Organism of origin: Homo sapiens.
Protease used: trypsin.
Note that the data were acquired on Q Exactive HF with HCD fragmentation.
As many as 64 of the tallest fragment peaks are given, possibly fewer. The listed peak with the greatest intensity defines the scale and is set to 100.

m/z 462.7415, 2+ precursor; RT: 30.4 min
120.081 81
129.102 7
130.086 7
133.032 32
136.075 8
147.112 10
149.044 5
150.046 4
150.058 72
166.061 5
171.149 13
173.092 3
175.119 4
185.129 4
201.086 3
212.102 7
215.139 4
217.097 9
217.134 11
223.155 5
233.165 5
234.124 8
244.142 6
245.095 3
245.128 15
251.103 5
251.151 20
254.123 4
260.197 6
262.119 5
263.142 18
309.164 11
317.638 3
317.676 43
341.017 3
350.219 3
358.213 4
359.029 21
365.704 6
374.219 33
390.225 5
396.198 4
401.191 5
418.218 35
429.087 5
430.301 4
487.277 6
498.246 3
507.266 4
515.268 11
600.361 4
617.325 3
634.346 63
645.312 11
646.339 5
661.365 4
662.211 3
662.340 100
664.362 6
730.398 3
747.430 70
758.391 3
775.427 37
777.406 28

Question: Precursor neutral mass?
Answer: Using (m/z − 1.00728) × 2, the mass is 923.468 Da.

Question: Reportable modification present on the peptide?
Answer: Modifications to report: none.

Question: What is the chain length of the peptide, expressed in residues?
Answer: It has 7 residues.

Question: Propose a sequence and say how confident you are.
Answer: FNRPFLM
Confidence: almost certain
Other contenders: none close

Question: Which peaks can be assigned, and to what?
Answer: imm(F) at 120.081 | y1 at 150.058 | PF-28 internal at 217.134 | a2 at 234.124 | b2-17 at 245.095 | PF internal at 245.128 | b2 at 262.119 | y2 at 263.142 | PFL internal at 358.213 | a3 at 390.225 | b3-17 at 401.191 | b3 at 418.218 | a4 at 487.277 | b4-17 at 498.246 | y4 at 507.266 | b4 at 515.268 | a5 at 634.346 | b5-17 at 645.312 | y5-17 at 646.339 | b5 at 662.340 | a6 at 747.430 | b6-17 at 758.391 | b6 at 775.427 | y6 at 777.406

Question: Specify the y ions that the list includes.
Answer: y1, y2, y4 and y6.

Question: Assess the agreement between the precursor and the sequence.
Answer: Using the theoretical m/z of 462.7416, one obtains an error of -0.3 ppm.

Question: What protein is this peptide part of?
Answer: Alpha-1-antichymotrypsin (SERPINA3, P01011), residues 395 to 401 (shared; other genes: 1).

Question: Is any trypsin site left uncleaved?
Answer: No.